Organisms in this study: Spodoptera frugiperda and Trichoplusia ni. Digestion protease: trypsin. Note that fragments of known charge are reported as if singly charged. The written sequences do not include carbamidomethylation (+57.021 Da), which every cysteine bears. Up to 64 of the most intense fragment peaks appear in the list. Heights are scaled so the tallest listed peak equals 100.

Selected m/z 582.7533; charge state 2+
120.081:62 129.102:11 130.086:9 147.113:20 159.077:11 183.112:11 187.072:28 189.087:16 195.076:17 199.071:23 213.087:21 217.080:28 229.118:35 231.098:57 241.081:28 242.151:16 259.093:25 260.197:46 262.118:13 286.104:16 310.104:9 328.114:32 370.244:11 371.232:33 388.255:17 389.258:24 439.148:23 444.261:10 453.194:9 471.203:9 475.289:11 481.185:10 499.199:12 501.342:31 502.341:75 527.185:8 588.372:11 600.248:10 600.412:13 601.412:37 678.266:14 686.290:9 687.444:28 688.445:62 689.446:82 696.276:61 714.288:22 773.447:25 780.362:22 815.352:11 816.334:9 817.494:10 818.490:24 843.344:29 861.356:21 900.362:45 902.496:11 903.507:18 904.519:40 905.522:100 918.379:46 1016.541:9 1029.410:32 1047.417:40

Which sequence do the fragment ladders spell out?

The precursor has m/z 582.7533 and charge 2+, which gives a neutral mass of 1163.492 Da.

b fragments, read from the N-terminus, starting with one proton (1.007):
b2 231.098: +230.091 = a gap, perhaps E + T, or M + V
b4 499.199: +268.101 = a gap, perhaps H + M
b5 600.248: +101.049 = T
b6 714.288: +114.040 = N
b7 861.356: +147.068 = F
b8 918.379: +57.023 = G
b9 1047.417: +129.038 = E
The whole peptide (MH+ - H2O) lies 99.07 above the last b ion, matching V

Partial sequence: <230.091><268.101>TNFGEV.

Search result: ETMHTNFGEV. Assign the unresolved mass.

230.091 = ET (calculated 230.090)
268.101 = MH (calculated 268.099)
The peptide's calculated mass is 1163.492 Da.

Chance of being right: 0.99
Assignments: {"b2": 231.10, "b4": 499.20, "b5": 600.25, "b6": 714.29, "b7": 861.36, "b8": 918.38, "b9": 1047.42, "y2-H2O": 229.12, "b2-H2O": 213.09, "b4-H2O": 481.19, "b6-H2O": 696.28, "b7-H2O": 843.34, "b8-H2O": 900.36, "b9-H2O": 1029.41, "a4": 471.20, "a6": 686.29, "imm. F": 120.08}